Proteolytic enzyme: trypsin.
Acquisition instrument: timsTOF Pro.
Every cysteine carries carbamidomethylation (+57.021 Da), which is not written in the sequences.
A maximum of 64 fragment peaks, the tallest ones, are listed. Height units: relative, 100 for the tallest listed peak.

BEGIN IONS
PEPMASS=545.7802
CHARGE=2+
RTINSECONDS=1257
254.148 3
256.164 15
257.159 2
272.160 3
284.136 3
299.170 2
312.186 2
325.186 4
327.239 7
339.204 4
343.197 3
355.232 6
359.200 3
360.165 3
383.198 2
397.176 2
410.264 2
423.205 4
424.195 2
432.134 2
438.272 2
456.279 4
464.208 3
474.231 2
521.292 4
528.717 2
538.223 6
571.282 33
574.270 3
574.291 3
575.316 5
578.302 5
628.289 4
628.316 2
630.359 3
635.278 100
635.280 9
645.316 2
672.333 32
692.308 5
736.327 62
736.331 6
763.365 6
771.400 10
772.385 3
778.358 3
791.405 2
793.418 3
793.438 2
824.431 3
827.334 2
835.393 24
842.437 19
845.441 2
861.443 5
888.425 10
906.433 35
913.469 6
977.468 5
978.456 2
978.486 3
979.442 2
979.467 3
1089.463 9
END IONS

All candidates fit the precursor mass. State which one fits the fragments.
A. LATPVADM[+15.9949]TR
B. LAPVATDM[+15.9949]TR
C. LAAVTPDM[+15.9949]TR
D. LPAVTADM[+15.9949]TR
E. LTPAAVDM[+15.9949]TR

Choice C (LAAVTPDM[+15.9949]TR).

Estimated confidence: 99%
Annotated peaks: 906.433 is y8+, 571.282 is y5-CH4SO+, 672.333 is y6-CH4SO+, 835.393 is y7+, 842.437 is y8-CH4SO+, 256.164 is b3+, 771.400 is y7-CH4SO+, 888.425 is y8-H2O+, 635.280 is y5+, 327.239 is a4+, 736.331 is y6+, 913.469 is y9-CH4SO+, 355.232 is b4+, 538.223 is y4+, 977.468 is y9+, 456.279 is b5+, 423.205 is y3+, 272.160 is AVT internal, 359.200 is y3-CH4SO+, 343.197 is AAVT internal, 254.148 is AVT-H2O internal, 474.231 is y4-CH4SO+, 438.272 is b5-H2O+